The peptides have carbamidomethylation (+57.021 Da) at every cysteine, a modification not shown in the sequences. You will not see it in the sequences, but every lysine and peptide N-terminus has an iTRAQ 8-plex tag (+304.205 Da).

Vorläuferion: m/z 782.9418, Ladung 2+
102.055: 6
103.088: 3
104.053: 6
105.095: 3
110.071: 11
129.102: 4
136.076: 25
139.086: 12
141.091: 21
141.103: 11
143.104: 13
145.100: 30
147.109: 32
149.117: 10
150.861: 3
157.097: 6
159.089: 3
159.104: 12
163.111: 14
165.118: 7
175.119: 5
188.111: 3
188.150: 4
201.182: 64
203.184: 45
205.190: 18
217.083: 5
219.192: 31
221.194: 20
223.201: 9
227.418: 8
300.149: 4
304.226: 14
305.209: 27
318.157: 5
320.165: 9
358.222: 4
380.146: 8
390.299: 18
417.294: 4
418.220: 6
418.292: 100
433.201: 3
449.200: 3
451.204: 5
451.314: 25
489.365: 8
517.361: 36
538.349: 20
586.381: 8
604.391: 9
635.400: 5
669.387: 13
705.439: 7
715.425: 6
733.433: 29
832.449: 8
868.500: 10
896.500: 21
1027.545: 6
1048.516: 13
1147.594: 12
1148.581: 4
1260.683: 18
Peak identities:
y1 +K 451.31
y2 +S 538.35
y3 +M 669.39
y4 +Y 832.45
y6 +SE 1048.52
y7 +V 1147.59
b1 +L 418.29
b2 +V 517.36
b3 +S 604.39
b4 +E 733.43
b5 +Y 896.50
b6 +M 1027.55
b3-H2O 586.38
b4-H2O 715.43
a1 390.30
a2 489.37
a4 705.44
a5 868.50
immonium E 102.06
immonium M 104.05
immonium Y 136.08
intact tag 305.21
Rank 1: LVSEYMSK
ID confidence: 0.99
Mods: only the fixed ones
Formula: C56[13C]14H117N15[15N]2O20S
Calculated mass: 1563.8792 Da
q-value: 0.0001
Stretches of unproven order: none

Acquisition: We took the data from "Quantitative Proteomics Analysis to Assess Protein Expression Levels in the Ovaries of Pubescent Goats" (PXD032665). organism=Capra hircus. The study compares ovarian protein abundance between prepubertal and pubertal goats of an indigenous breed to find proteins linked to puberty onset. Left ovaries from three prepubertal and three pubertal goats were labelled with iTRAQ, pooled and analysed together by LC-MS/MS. The sample: strain: Anhui white goat; material: ovary; itraq mix: prepubertal and pubertal ovaries. Cleavage enzyme: trypsin. The data come from Q Exactive HF.